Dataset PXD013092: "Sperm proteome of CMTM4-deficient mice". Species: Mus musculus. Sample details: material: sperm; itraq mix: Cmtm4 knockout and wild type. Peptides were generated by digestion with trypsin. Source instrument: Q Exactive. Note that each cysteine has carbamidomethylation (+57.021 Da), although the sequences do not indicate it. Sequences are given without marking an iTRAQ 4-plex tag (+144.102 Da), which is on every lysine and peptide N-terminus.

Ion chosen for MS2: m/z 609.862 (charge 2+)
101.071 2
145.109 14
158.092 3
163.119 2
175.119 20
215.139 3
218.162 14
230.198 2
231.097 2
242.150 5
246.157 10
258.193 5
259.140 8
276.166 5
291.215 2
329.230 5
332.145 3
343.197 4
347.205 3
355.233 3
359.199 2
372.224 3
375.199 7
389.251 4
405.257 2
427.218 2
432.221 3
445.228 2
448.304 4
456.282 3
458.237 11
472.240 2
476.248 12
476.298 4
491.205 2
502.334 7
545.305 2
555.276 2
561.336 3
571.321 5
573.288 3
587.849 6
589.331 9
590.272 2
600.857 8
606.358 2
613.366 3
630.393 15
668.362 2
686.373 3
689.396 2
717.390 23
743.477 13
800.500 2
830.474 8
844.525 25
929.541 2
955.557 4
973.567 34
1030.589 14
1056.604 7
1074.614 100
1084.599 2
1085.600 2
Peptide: TETIQLITR
Confidence: 0.99
Next best: n/a
PTMs: only the fixed ones
Explained intensity: 61%
Bonds covered: 8 of 8
Observed mass: 1217.709 Da
Stretches of unproven order: none
What each peak is: 175.119 is y1, 276.166 is y2, 389.251 is y3, 502.334 is y4, 630.393 is y5, 743.477 is y6, 844.525 is y7, 973.567 is y8, 246.157 is b1, 375.199 is b2, 476.248 is b3, 589.331 is b4, 717.390 is b5, 830.474 is b6, 158.092 is y1-17, 259.140 is y2-17, 372.224 is y3-17, 613.366 is y5-17, 955.557 is y8-18, 458.237 is b3-18, 571.321 is b4-18, 218.162 is a1, 347.205 is a2, 561.336 is a4, 689.396 is a5, 600.857 is p-18^2, 215.139 is internal TI, 231.097 is internal ET, 242.150 is internal IQ, 343.197 is internal TIQ, 355.233 is internal IQL, 456.282 is internal TIQL, 472.240 is internal ETIQ, 101.071 is imm(Q), 145.109 is whole tag